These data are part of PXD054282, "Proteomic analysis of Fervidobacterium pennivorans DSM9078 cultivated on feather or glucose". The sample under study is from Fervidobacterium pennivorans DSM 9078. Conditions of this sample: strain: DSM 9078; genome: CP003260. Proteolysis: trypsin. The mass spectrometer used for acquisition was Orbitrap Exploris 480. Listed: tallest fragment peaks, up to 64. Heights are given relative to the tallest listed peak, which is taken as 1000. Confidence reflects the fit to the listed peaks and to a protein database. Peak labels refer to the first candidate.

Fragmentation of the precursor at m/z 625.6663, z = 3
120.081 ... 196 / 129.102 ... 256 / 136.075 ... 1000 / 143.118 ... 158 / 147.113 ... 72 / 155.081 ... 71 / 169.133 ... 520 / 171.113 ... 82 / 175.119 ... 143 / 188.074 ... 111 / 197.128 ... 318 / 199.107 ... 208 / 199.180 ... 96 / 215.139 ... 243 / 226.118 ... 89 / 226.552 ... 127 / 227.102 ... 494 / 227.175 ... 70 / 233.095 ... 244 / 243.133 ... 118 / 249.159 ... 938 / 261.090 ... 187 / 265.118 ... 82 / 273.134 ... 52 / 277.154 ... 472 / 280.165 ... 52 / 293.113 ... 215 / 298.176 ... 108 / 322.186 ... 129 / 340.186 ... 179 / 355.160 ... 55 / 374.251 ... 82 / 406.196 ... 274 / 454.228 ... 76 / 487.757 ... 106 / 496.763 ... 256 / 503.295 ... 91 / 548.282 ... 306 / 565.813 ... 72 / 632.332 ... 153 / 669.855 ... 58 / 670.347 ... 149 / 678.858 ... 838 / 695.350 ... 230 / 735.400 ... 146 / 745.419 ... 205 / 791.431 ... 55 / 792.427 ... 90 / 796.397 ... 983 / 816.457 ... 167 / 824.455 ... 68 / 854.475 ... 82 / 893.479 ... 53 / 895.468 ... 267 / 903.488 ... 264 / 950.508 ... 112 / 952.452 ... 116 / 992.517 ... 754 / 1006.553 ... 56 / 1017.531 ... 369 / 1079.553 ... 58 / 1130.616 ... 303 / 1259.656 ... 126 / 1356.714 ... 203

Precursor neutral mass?
Take the m/z, subtract 1.00728, multiply what remains by 3, and you get 1873.977 Da.

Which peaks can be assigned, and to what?
129.102: y1-H2O
136.075: imm Y
147.113: y1
199.107: internal PE-CO
215.139: internal EL-CO
227.102: internal PE
243.133: internal EL
249.159: a2
265.118: internal YE-CO
277.154: b2
293.113: internal YE
340.186: internal ELP
374.251: y3
406.196: b3
454.228: internal PELN
503.295: y4
565.813: y10++
632.332: y5
669.855: y12-H2O++
670.347: y12-NH3++
678.858: y12++
735.400: y13++
745.419: y6
816.457: y7
903.488: y8
1017.531: y9
1130.616: y10
1259.656: y11
1356.714: y12

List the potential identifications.
LYELPELNSALEEARK
How sure: very high, 99%
Lower-ranked matches: none found